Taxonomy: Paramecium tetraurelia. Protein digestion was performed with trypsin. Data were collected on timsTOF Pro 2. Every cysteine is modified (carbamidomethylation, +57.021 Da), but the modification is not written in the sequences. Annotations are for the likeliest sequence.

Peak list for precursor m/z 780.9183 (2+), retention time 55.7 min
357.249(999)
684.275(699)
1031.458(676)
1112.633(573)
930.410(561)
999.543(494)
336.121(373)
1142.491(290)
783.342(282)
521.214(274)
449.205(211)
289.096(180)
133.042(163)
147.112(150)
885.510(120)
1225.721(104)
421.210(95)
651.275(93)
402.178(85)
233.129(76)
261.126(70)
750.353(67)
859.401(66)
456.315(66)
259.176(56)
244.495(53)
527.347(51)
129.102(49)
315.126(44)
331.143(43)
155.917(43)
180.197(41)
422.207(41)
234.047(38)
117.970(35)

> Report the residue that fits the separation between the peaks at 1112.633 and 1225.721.
A difference of 113.088 is observed; it matches leucine or isoleucine (L/I), residue mass 113.084.

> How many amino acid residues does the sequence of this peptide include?
15 residues.

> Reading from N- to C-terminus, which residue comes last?
K = lysine.

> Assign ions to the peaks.
147.112: y1 +K
357.249: y3 +PL
456.315: y4 +V
527.347: y5 +A
885.510: y9
999.543: y10 +N
1112.633: y11 +L
1225.721: y12 +I
336.121: b3 +STM[Oxidation]
449.205: b4 +I
129.102: y1-H2O
421.210: a4
233.129: int M[Oxidation]I-CO
261.126: int M[Oxidation]I

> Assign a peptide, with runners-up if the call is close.
1. STM[Oxidation]ILNSDGVAVPLK (very strong, 99%)

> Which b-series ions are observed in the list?
b3 and b4.

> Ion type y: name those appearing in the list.
y1, y3, y4, y5, y9, y10, y11 and y12.

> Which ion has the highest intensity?
m/z 357.249, ion y3, the last 3 residues (PLK), charge 1+.

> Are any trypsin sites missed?
There are none.